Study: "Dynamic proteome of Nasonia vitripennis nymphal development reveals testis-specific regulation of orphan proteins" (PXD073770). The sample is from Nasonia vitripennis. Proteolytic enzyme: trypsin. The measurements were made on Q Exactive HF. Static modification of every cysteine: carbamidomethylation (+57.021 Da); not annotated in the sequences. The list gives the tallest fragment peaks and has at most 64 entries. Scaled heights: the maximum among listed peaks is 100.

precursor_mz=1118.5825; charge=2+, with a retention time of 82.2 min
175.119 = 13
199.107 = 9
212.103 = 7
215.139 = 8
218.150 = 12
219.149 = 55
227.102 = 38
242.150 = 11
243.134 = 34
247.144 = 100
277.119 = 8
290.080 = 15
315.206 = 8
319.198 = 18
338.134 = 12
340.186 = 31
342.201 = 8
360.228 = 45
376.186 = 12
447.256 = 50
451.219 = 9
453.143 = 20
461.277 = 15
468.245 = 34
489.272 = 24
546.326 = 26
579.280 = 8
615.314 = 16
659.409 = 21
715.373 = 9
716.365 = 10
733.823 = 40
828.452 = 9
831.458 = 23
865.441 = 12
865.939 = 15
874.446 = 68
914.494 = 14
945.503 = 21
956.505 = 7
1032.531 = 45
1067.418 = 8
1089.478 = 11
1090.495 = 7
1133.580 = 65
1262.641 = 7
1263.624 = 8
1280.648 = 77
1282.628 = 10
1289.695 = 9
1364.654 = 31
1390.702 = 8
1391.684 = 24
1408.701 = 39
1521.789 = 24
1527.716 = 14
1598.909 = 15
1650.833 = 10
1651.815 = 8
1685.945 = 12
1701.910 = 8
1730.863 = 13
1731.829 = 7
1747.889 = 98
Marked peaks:
218.150 y2
319.198 y3
447.256 y5
546.326 y6
659.409 y7
831.458 y9
945.503 y10
1032.531 y11
1133.580 y12
1280.648 y13
1408.701 y14
1521.789 y15
1650.833 y16
1747.889 y17
874.446 y17²⁺
247.144 b2
360.228 b3
489.272 b4
715.373 b6
828.452 b7
956.505 b8
1262.641 y13-H2O
1263.624 y13-NH3
1390.702 y14-H2O
1391.684 y14-NH3
1730.863 y17-NH3
865.441 y17-H2O²⁺
865.939 y17-NH3²⁺
219.149 a2
461.277 a4
199.107 internal-EP-CO
215.139 internal-LE-CO
227.102 internal-EP
242.150 internal-LQ
243.134 internal-LE
340.186 internal-LEP
342.201 internal-VLE
468.245 internal-PELQ
615.314 internal-PELQF
716.365 internal-PELQFT
Top candidate: FVLEPELQFTSNGDIVGATAK (confident, 99%)
Elemental formula: C101H158N24O33 | Monoisotopic mass: 2235.1423 Da | Precursor error: +3.6 ppm | Share of listed intensity explained: 79% | Neutral mass: 2235.150 Da
Further peaks fit a co-eluting peptide: CEYVSPVIGLHSVNIFFAGK (2+, m/z 1119.08): b2 290.080, b3 453.143, y12 1289.695, y15 1598.909, y16 1685.945